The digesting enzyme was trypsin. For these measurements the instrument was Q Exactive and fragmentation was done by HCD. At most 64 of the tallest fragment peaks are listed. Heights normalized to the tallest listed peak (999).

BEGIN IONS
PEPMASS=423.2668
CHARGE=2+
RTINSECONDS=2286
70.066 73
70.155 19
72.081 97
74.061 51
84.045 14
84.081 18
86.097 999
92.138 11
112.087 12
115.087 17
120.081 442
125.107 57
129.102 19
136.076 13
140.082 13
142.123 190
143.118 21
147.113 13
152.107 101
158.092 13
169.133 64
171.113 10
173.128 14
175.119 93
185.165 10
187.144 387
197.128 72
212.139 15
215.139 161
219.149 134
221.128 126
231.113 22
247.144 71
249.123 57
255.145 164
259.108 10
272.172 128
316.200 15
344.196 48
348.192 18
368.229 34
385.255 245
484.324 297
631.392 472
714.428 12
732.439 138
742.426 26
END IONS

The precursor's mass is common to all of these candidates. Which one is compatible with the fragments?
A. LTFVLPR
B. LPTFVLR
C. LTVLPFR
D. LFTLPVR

A, namely LTFVLPR.

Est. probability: 99%
Ion assignments: imm. L/I 86.097 | y5 631.392 | imm. F 120.081 | a2 187.144 | y4 484.324 | y3 385.255 | y2-NH3 255.145 | b2 215.139 | y6 732.439 | internal FV-CO 219.149 | y2 272.172 | internal TF-CO 221.128 | imm. V 72.081 | y1 175.119 | imm. P 70.066 | b2-H2O 197.128 | internal FV 247.144 | internal TF 249.123 | imm. T 74.061 | b3-H2O 344.196 | y3-NH3 368.229 | internal TF-H2O 231.113 | internal TFV 348.192 | y5(2+) 316.200 | y1-NH3 158.092 | y6-H2O 714.428 | imm. R-NH3 112.087